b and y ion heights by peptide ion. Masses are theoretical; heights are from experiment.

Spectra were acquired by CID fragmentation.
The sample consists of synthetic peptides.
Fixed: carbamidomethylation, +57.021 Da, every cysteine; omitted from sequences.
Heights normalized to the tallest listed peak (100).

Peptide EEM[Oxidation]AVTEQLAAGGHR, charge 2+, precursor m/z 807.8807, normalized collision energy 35
259.09   3 "b2" | 312.18   3 "y2" | 341.19   1 "y7^2+" |
369.20   4 "y3" | 406.13   6 "b3" | 426.22   22 "y4" |
469.74   1 "y9^2+" | 477.16   5 "b4" | 497.26   32 "y5" |
520.27   7 "y10^2+" | 568.30   45 "y6" | 569.80   9 "y11^2+" |
576.23   10 "b5" | 605.32   2 "y12^2+" | 677.28   6 "b6" |
678.84   12 "y13^2+" | 681.38   23 "y7" | 720.82   1 "b14^2+" |
743.36   25 "y14^2+" | 809.44   1 "y8" | 934.38   4 "b8" |
938.48   29 "y9" | 1039.53   100 "y10" | 1047.47   11 "b9" |
1118.50   15 "b10" | 1138.60   15 "y11" | 1189.54   8 "b11" |
1209.63   10 "y12" | 1246.56   1 "b12" | 1303.58   2 "b13" |
1356.67   1 "y13" | 1440.64   7 "b14"

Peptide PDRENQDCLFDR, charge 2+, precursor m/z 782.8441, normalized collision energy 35
290.15   3 "y2" | 369.19   3 "b3" | 413.18   1 "y6^2+" |
428.18   1 "b7^2+" | 437.21   4 "y3" | 477.21   1 "y7^2+" |
498.23   3 "b4" | 508.20   2 "b8^2+" | 534.23   1 "y8^2+" |
550.30   5 "y4" | 564.74   1 "b9^2+" | 598.75   1 "y9^2+" |
612.27   6 "b5" | 638.27   1 "b10^2+" | 676.80   100 "y10^2+" |
695.79   2 "b11^2+" | 710.33   81 "y5" | 734.32   5 "y11^2+" |
740.33   7 "b6" | 825.36   5 "y6" | 855.36   87 "b7" |
953.41   3 "y7" | 1015.39   2 "b8" | 1067.46   8 "y8" |
1128.47   4 "b9" | 1196.50   7 "y9" | 1275.54   5 "b10" |
1390.57   45 "b11"

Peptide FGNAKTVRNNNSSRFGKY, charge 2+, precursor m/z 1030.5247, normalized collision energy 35
310.18   1 "y2" | 319.14   1 "b3" | 367.20   1 "y3" |
390.18   1 "b4" | 494.77   1 "b9^2+" | 514.27   1 "y4" |
518.27   1 "b5" | 593.78   1 "y10^2+" | 619.32   1 "b6" |
652.33   1 "b12^2+" | 670.37   1 "y5" | 695.84   1 "b13^2+" |
718.39   1 "b7" | 721.37   1 "y12^2+" | 757.40   2 "y6" |
771.89   1 "y13^2+" | 773.90   7 "b14^2+" | 835.94   1 "y14^2+" |
844.43   3 "y7" | 847.43   1 "b15^2+" | 871.46   2 "y15^2+" |
874.49   4 "b8" | 875.94   3 "b16^2+" | 928.48   2 "y16^2+" |
939.99   100 "b17^2+" | 956.99   1 "y17^2+" | 958.47   2 "y8" |
988.53   3 "b9" | 1072.52   2 "y9" | 1102.58   2 "b10" |
1186.56   5 "y10" | 1216.62   3 "b11" | 1303.65   1 "b12" |
1342.66   1 "y11" | 1390.68   1 "b13" | 1441.73   1 "y12" |
1542.78   1 "y13" | 1546.78   1 "b14" | 1670.87   1 "y14" |
1750.87   1 "b16"

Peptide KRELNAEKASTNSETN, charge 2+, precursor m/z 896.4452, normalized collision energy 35
285.20   4 "b2" | 414.25   4 "b3" | 450.18   1 "y4" |
485.28   4 "b8^2+" | 520.80   4 "b9^2+" | 527.33   10 "b4" |
641.37   32 "b5" | 671.86   25 "b12^2+" | 689.83   2 "y13^2+" |
712.41   21 "b6" | 715.37   15 "b13^2+" | 752.31   15 "y7" |
754.35   4 "y14^2+" | 779.89   94 "b14^2+" | 823.34   33 "y8" |
830.42   86 "b15^2+" | 832.40   36 "y15^2+" | 841.45   94 "b7" |
951.44   32 "y9" | 969.55   100 "b8" | 1040.58   83 "b9" |
1080.48   4 "y10" | 1127.62   21 "b10" | 1151.52   11 "y11" |
1228.66   11 "b11" | 1265.56   9 "y12" | 1342.71   13 "b12" |
1378.64   8 "y13" | 1429.74   4 "b13" | 1507.69   2 "y14" |
1558.78   4 "b14" | 1659.83   1 "b15" | 1663.79   1 "y15"

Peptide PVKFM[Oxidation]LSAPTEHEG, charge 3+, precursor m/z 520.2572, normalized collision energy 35
163.12   1 "b3^2+" | 197.13   3 "b2" | 205.08   1 "y2" |
236.10   1 "y4^2+" | 286.62   1 "y5^2+" | 310.17   2 "b5^2+" |
325.22   2 "b3" | 335.15   60 "y6^2+" | 342.14   6 "y3" |
366.71   9 "b6^2+" | 370.66   7 "y7^2+" | 410.23   11 "b7^2+" |
414.18   24 "y8^2+" | 445.74   42 "b8^2+" | 470.72   1 "y9^2+" |
471.18   5 "y4" | 472.29   2 "b4" | 494.27   2 "b9^2+" |
544.24   1 "y10^2+" | 572.23   9 "y5" | 609.32   4 "b11^2+" |
617.77   1 "y11^2+" | 619.33   3 "b5" | 669.28   100 "y6" |
677.84   19 "b12^2+" | 681.82   26 "y12^2+" | 731.36   17 "y13^2+" |
732.41   8 "b6" | 740.32   23 "y7" | 742.37   4 "b13^2+" |
819.44   4 "b7" | 827.35   13 "y8" | 890.48   16 "b8" |
940.44   1 "y9" | 987.53   1 "b9" | 1087.47   1 "y10" |
1088.58   1 "b10" | 1217.62   1 "b11" | 1234.54   1 "y11"

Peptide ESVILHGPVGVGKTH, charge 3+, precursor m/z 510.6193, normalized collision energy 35
156.08   5 "y1" | 193.11   1 "y3^2+" | 217.08   2 "b2" |
221.62   5 "y4^2+" | 257.12   5 "y2" | 271.16   11 "y5^2+" |
299.67   39 "y6^2+" | 316.15   2 "b3" | 340.19   1 "b6^2+" |
349.20   1 "y7^2+" | 368.70   1 "b7^2+" | 385.22   5 "y3" |
397.73   6 "y8^2+" | 417.23   2 "b8^2+" | 426.24   38 "y9^2+" |
429.23   2 "b4" | 442.24   91 "y4" | 466.76   3 "b9^2+" |
494.77   100 "y10^2+" | 495.27   100 "b10^2+" | 541.31   15 "y5" |
542.32   9 "b5" | 544.81   3 "b11^2+" | 551.31   82 "y11^2+" |
573.32   1 "b12^2+" | 598.33   62 "y6" | 607.85   68 "y12^2+" |
637.37   2 "b13^2+" | 657.39   19 "y13^2+" | 679.38   13 "b6" |
687.89   11 "b14^2+" | 697.40   7 "y7" | 700.90   3 "y14^2+" |
736.40   1 "b7" | 794.45   1 "y8" | 833.45   1 "b8" |
851.47   4 "y9" | 932.52   1 "b9" | 988.53   1 "y10" |
989.54   1 "b10" | 1088.61   1 "b11"

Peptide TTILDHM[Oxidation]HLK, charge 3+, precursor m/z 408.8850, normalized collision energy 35
147.11   1 "y1" | 199.13   1 "y3^2+" | 203.10   12 "b2" |
260.20   1 "y2" | 272.65   1 "y4^2+" | 316.19   1 "b3" |
341.18   9 "y5^2+" | 341.18   9 "b6^2+" | 397.26   21 "y3" |
398.69   3 "y6^2+" | 414.70   1 "b7^2+" | 429.27   1 "b4" |
455.23   13 "y7^2+" | 483.23   1 "b8^2+" | 511.78   100 "y8^2+" |
539.77   1 "b9^2+" | 544.29   2 "y4" | 544.30   2 "b5" |
562.30   9 "y9^2+" | 681.35   1 "y5" | 681.36   1 "b6" |
796.38   1 "y6" | 828.39   1 "b7" | 909.46   1 "y7" |
965.45   1 "b8"

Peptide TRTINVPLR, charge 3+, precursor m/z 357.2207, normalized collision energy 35
175.12   1 "y1" | 193.13   25 "y3^2+" | 236.65   2 "b4^2+" |
242.67   4 "y4^2+" | 258.16   1 "b2" | 288.20   8 "y2" |
293.67   13 "b5^2+" | 299.69   5 "y5^2+" | 343.20   89 "b6^2+" |
359.20   1 "b3" | 385.26   100 "y3" | 391.73   1 "b7^2+" |
406.75   1 "y7^2+" | 448.27   1 "b8^2+" | 472.29   6 "b4" |
484.32   6 "y4" | 586.33   14 "b5" | 598.37   3 "y5" |
685.40   8 "b6"

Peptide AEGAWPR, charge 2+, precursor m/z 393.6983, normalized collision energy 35
175.12   2 "y1" | 201.09   39 "b2" | 258.11   5 "b3" |
265.15   1 "y4^2+" | 272.17   14 "y2" | 293.66   2 "y5^2+" |
329.15   20 "b4" | 358.18   5 "y6^2+" | 458.25   37 "y3" |
515.22   8 "b5" | 529.29   5 "y4" | 586.31   100 "y5" |
612.28   1 "b6" | 715.35   1 "y6"

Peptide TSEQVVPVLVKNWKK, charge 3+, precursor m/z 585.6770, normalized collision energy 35
189.09   4 "b2" | 231.15   1 "y3^2+" | 275.21   1 "y2" |
288.17   1 "y4^2+" | 318.13   3 "b3" | 352.22   1 "y5^2+" |
401.75   1 "y6^2+" | 446.19   5 "b4" | 458.29   2 "y7^2+" |
461.29   1 "y3" | 507.83   2 "y8^2+" | 545.26   7 "b5" |
556.35   1 "y9^2+" | 575.33   4 "y4" | 605.89   59 "y10^2+" |
644.33   2 "b6" | 655.42   39 "y11^2+" | 703.42   2 "y5" |
719.45   81 "y12^2+" | 740.91   1 "b13^2+" | 741.38   1 "b7" |
783.97   100 "y13^2+" | 802.49   1 "y6" | 804.96   2 "b14^2+" |
827.49   13 "y14^2+" | 840.45   1 "b8" | 915.58   1 "y7" |
953.53   1 "b9" | 1014.65   1 "y8" | 1052.60   1 "b10" |
1111.70   3 "y9" | 1210.77   1 "y10" | 1309.84   1 "y11" |
1480.82   1 "b13"

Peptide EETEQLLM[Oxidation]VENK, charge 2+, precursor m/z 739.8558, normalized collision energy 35
259.09   3 "b2" | 261.16   14 "y2" | 360.14   2 "b3" |
375.20   1 "y6^2+" | 390.20   23 "y3" | 489.18   55 "b4" |
489.27   55 "y4" | 495.77   5 "y8^2+" | 560.29   29 "y9^2+" |
610.81   15 "y10^2+" | 617.24   18 "b5" | 636.30   80 "y5" |
675.33   4 "y11^2+" | 730.33   100 "b6" | 749.39   63 "y6" |
843.41   25 "b7" | 862.47   56 "y7" | 990.44   81 "b8" |
990.53   81 "y8" | 1089.51   25 "b9" | 1119.57   8 "y9" |
1218.56   21 "b10" | 1220.62   18 "y10" | 1332.60   16 "b11" |
1349.66   1 "y11"